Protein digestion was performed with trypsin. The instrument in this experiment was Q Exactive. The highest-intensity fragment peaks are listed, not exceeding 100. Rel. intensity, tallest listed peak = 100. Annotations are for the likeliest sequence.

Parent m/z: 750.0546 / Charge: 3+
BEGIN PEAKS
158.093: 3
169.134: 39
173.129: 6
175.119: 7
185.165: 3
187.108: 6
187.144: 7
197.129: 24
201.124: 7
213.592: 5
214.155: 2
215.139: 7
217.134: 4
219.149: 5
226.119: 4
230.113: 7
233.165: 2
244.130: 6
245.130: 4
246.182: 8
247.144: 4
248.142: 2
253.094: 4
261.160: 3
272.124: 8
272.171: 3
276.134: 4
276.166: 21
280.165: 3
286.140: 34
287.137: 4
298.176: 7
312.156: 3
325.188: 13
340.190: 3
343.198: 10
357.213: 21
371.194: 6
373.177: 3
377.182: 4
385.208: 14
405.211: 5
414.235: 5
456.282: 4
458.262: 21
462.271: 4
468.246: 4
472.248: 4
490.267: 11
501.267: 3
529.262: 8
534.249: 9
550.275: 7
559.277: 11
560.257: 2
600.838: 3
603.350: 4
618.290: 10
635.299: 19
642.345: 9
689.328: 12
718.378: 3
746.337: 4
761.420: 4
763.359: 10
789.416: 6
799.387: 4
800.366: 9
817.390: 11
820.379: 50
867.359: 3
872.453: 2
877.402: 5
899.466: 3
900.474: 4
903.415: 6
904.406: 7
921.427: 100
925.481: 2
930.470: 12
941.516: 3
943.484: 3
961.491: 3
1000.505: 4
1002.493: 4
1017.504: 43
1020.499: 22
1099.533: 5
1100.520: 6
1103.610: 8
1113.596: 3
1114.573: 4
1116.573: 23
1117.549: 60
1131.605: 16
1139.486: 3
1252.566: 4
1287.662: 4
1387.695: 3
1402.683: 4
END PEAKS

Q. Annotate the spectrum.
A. 175.119 y1, 276.166 y2, 405.211 y3, 534.249 y4, 635.299 y5, 763.359 y6, 820.379 y7, 921.427 y8, 1020.499 y9, 1117.549 y10, 559.277 y10^2+, 1287.662 y12, 1402.683 y13, 1017.504 y18^2+, 215.139 b2, 343.198 b3, 490.267 b4, 603.350 b5, 718.378 b6, 961.491 b8, 1131.605 b10, 158.093 y1-NH3, 746.337 y6-NH3, 373.177 y6-H2O^2+, 903.415 y8-H2O, 904.406 y8-NH3, 1002.493 y9-H2O, 1099.533 y10-H2O, 1100.520 y10-NH3, 550.275 y10-H2O^2+, 197.129 b2-H2O, 325.188 b3-H2O, 943.484 b8-H2O, 1000.505 b9-H2O, 1113.596 b10-H2O, 1114.573 b10-NH3, 187.144 a2, 462.271 a4, 1103.610 a10, 173.129 int. VT-CO, 201.124 int. VT, 230.113 int. TQ, 233.165 int. FI-CO, 244.130 int. DK, 261.160 int. FI, 276.134 int. QF, 280.165 int. PVT-H2O, 286.140 int. DGL, 287.137 int. TGQ, 298.176 int. PVT, 357.213 int. IDK, 377.182 int. TQF, 414.235 int. KDGL

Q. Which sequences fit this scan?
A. LTQFIDKDGLPVTGQTEETR
Reliability: near certain, 99%
Competing matches: none in contention

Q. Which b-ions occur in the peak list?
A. b2, b3, b4, b5, b6, b8 and b10.

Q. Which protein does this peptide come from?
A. Calcium/calmodulin-dependent protein kinase II association-domain domain-containing protein (DPMN_037043, A0A9D4MBW7), residues 190 to 209.

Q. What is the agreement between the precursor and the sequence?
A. Expected m/z 750.0534; deviation +1.6 ppm.